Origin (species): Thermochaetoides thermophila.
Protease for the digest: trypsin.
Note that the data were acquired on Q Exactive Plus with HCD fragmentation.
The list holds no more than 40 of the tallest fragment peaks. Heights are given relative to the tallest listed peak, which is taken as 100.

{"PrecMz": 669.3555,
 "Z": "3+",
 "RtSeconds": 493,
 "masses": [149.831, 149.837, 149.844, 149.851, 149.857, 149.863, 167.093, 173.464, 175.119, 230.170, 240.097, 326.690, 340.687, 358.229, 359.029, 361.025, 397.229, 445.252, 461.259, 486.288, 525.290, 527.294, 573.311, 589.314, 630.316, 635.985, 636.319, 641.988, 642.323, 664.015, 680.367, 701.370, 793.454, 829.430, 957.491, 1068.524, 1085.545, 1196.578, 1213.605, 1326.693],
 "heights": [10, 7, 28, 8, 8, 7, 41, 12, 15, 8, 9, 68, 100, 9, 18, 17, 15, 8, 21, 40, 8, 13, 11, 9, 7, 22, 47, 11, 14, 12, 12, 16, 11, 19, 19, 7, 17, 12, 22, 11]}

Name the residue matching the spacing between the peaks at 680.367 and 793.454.
Observed 113.087, residue mass 113.084, matched to leucine or isoleucine (L/I).

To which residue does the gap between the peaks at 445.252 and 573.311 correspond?
gap=128.059; residue=glutamine (Q); residue mass=128.059

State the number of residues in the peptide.
14 residues in total.

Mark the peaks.
y1 (175.12), cleaved tag (230.17), b3²⁺ (340.69), b1 (358.23), b4²⁺ (397.23), y4 (445.25), b5²⁺ (461.26), b2 (486.29), b6²⁺ (525.29), y5 (573.31), b7²⁺ (589.31), b3 (680.37), y6 (701.37), b4 (793.45), y7 (829.43), y8 (957.49), y9-NH3 (1068.52), y9 (1085.55), y10-NH3 (1196.58), y10 (1213.61), y11 (1326.69)

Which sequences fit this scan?
(tmt)-QQH(cam)IQQQQQQAQAR
Certainty: high
Next best: none found

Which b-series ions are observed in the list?
b1, b2, b3, b4, b5, b6 and b7.

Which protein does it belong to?
Putative specific RNA polymerase II transcription factor (CTHT_0041170, G0SA66, Chaetomium thermophilum), residues 524 to 537.

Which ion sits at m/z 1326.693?
m/z 1326.693 = y11; the last 11 residues (IQQQQQQAQAR), charge 1+.